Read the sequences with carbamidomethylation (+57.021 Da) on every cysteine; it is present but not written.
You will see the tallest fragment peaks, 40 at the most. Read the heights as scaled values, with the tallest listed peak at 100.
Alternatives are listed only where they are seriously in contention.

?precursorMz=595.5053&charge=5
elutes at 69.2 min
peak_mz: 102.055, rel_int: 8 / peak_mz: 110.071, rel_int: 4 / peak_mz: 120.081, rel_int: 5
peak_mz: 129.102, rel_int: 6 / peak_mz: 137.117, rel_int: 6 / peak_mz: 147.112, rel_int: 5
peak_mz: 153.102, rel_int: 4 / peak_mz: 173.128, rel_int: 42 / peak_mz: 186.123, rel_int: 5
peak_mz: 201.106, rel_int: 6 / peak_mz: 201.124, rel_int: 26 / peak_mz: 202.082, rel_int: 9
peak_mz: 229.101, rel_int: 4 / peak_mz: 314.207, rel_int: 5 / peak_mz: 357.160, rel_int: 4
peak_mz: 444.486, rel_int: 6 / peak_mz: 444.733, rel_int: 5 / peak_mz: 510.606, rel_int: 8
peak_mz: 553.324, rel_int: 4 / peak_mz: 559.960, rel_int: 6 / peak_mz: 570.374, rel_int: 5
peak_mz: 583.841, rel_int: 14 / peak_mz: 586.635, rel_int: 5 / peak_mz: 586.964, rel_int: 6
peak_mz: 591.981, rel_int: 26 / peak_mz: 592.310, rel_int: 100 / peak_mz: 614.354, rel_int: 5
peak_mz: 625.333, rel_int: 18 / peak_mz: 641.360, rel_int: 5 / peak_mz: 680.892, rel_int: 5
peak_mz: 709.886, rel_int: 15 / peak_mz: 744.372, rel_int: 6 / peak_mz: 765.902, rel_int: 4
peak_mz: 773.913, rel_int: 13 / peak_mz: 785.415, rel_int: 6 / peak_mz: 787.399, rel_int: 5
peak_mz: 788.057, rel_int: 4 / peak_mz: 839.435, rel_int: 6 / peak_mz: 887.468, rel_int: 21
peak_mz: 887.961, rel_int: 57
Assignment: SLLSNVEGDNAVPMQHN[Deamidated]NRPTQPLKGR [80%]; or SLLSNVEGDNAVPMQHNN[Deamidated]RPTQPLKGR [5%]; or other [15%]
These differ only in where the modification sits.
Species: Homo sapiens; Measured neutral mass: 2972.490 Da
Explained peaks (best match): 570.374: y(5) | 583.841: y(10)^2+ | 641.360: y(11)^2+ | 709.886: y(12)^2+ | 773.913: y(13)^2+ | 839.435: y(14)^2+ | 559.960: y(14)^3+ | 887.961: y(15)^2+ | 592.310: y(15)^3+ | 625.333: y(16)^3+ | 744.372: y(20)^3+ | 787.399: y(21)^3+ | 201.124: b(2) | 314.207: b(3) | 614.354: b(6) | 173.128: a(2) | 186.123: KG internal | 201.106: PM-CO internal | 202.082: SN internal | 229.101: PM internal | 357.160: PMQ internal | 102.055: imm E | 110.071: imm H

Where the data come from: The sample derives from Homo sapiens. UPS1 standard protein mixture spiked at 100, 300 or 600 fmol; shotgun LC-MS/MS on a Q Exactive. Sample details: material: UPS1 protein standard spike-in; dose: 600 fmol UPS1; method: Q Exactive shotgun LC-MS/MS. Enzymatic digestion was performed using trypsin. Peptides were fragmented with HCD.